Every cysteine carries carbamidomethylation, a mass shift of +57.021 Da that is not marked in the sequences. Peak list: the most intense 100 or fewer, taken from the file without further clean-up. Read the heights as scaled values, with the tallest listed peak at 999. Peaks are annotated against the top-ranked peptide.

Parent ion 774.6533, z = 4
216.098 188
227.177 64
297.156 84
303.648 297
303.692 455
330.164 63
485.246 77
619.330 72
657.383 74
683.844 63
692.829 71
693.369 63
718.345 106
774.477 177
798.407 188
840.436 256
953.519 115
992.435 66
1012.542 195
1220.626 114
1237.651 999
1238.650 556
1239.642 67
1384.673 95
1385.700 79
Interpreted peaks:
485.25 → y4
798.41 → y7
1012.54 → y9
1237.65 → y11
619.33 → y11²⁺
1384.67 → y12
216.10 → b3
1220.63 → y11-NH3
683.84 → y12-H2O²⁺
297.16 → b4-H2O
840.44 → b9-H2O
953.52 → b10-H2O
227.18 → internal-IL
330.16 → internal-TDI
1238.65 → y11 iso1
Top hit: GASVTDITILIVAADDGVM(+15.99)PQTIEAINHSK
Estimated probability: 60%

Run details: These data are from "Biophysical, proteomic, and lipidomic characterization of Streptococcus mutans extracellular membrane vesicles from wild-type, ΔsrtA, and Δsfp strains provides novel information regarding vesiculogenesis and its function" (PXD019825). Taxon: Streptococcus mutans serotype C. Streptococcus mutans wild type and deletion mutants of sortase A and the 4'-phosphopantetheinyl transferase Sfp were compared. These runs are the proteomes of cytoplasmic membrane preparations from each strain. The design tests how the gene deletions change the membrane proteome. Experimental condition: material: cytoplasmic membrane; medium: Terleckyj defined medium; genotype: wild type. The sample was digested using trypsin. Spectrometer: Q Exactive HF.